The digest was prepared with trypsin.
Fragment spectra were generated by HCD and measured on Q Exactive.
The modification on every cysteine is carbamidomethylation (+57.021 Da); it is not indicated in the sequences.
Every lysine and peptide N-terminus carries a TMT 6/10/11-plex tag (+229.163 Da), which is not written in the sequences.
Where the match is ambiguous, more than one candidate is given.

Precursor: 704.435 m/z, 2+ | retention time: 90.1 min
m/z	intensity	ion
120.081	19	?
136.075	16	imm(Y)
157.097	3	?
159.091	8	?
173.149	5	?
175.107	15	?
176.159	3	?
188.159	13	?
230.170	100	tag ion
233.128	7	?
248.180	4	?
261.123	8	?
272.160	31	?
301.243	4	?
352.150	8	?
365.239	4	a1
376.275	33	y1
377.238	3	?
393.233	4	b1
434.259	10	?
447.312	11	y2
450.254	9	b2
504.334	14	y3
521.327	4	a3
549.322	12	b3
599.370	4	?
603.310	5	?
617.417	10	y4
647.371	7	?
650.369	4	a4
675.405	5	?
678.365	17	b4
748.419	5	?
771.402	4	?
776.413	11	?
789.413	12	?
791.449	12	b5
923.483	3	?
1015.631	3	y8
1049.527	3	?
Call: YGVELIGAK [0.99]
Modifications: only the fixed ones | Molecular formula: C60[13C]8H112N12[15N]2O17 | Calculated mass: 1406.8539 Da | Backbone bonds with an ion: 8 of 8 | Precursor neutral mass: 1406.855 Da | Residues the ladder does not order: none